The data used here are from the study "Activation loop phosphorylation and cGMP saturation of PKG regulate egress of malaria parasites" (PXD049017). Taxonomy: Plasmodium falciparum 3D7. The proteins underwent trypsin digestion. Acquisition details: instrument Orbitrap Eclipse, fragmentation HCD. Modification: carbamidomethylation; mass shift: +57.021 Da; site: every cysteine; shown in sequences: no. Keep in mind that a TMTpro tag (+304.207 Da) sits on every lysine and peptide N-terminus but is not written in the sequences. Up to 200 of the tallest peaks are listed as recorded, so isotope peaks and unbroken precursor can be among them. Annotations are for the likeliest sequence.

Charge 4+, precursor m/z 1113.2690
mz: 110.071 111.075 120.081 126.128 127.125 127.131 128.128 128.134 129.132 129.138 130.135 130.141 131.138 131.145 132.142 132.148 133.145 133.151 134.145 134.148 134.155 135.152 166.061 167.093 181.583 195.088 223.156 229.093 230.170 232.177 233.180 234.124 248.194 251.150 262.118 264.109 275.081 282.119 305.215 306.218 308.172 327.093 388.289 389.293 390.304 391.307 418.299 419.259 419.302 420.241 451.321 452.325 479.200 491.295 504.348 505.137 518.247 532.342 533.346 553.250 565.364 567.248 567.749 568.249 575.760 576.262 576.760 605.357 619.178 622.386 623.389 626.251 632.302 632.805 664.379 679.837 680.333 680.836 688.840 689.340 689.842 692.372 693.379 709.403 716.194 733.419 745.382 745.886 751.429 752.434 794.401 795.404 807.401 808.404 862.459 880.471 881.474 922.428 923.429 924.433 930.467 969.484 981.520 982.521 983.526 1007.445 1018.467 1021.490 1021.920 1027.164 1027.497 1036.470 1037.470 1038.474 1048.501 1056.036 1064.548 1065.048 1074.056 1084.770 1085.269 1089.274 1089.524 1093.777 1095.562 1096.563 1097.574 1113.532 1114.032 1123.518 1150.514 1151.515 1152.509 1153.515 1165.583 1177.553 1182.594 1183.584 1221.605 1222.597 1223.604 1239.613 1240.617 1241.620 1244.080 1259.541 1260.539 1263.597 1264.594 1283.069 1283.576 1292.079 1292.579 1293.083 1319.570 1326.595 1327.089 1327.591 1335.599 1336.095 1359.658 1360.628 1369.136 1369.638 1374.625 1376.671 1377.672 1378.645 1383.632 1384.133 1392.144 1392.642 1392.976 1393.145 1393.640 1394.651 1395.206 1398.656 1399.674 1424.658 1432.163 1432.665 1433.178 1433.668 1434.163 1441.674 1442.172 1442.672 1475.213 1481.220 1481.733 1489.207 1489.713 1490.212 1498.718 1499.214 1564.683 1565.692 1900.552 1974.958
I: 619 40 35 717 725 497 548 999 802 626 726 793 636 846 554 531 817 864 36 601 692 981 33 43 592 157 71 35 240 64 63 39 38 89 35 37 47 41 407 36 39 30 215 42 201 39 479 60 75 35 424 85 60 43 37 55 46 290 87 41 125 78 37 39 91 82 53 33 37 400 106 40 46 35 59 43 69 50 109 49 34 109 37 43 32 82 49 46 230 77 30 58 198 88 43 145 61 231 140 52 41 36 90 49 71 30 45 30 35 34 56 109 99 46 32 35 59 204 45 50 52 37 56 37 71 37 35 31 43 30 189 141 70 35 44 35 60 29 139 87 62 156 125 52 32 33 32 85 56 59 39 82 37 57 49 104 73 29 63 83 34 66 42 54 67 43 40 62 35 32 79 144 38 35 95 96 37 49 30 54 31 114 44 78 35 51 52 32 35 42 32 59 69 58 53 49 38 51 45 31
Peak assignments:
  110.071 imm(H)
  111.075 imm(H) isotope
  120.081 imm(F)
  126.128 reporter ion
  127.125 reporter ion
  127.131 reporter ion
  128.128 reporter ion
  128.134 reporter ion
  129.132 reporter ion
  129.138 reporter ion
  130.135 reporter ion
  130.141 reporter ion
  131.138 reporter ion
  131.145 reporter ion
  132.142 reporter ion
  132.148 reporter ion
  133.145 reporter ion
  133.151 reporter ion
  134.145 reporter ion
  134.148 reporter ion
  134.155 reporter ion
  135.152 reporter ion
  167.093 HG-CO internal
  195.088 HG internal
  223.156 LH-CO internal
  229.093 NN internal
  234.124 FN-CO internal
  251.150 LH internal
  262.118 FN internal
  264.109 HGS-H2O internal
  275.081 NC internal
  282.119 HGS internal
  305.215 cleaved tag
  306.218 cleaved tag isotope
  308.172 LHG internal
  390.304 a1
  391.307 a1 isotope
  418.299 b1
  419.302 b1 isotope
  451.321 y1
  452.325 y1 isotope
  504.348 a2
  505.137 NCDD internal
  532.342 b2
  533.346 b2 isotope
  565.364 y2
  605.357 y3-NH3
  622.386 y3
  623.389 y3 isotope
  664.379 a3
  679.837 y10-H2O++
  680.333 y10-NH3++
  680.836 y10-NH3++ isotope
  688.840 y10++
  689.340 y10++ isotope
  689.842 y10++ 2nd isotope
  692.372 b3
  693.379 b3 isotope
  733.419 y4-H2O
  745.382 y11++
  745.886 y11++ isotope
  751.429 y4
  752.434 y4 isotope
  807.401 b4
  808.404 b4 isotope
  862.459 y5-H2O
  880.471 y5
  881.474 y5 isotope
  922.428 b5
  923.429 b5 isotope
  924.433 b5 2nd isotope
  981.520 y6
  982.521 y6 isotope
  1018.467 b6-H2O
  1036.470 b6
  1037.470 b6 isotope
  1038.474 b6 2nd isotope
  1095.562 y7
  1096.563 y7 isotope
  1097.574 y7 2nd isotope
  1150.514 b7
  1151.515 b7 isotope
  1152.509 b7 2nd isotope
  1153.515 b7 3rd isotope
  1182.594 y8
  1221.605 y9-H2O
  1239.613 y9
  1240.617 y9 isotope
  1241.620 y9 2nd isotope
  1263.597 b8
  1264.594 b8 isotope
  1283.069 b20-NH3++
  1283.576 b20-NH3++ isotope
  1359.658 y10-NH3
  1374.625 b9-H2O
  1376.671 y10
  1377.672 y10 isotope
  1432.163 b23-H3PO4++
  1564.683 b11
  1565.692 b11 isotope
Sequence: INCDDNNLEGDSFNVANRNDS(ph)IVLHGSNTEEGNK, 55%; else INCDDNNLEGDS(ph)FNVANRNDSIVLHGSNTEEGNK, 45%
Localization is not certain.
Organism: Plasmodium falciparum; Measured neutral mass: 4449.047 Da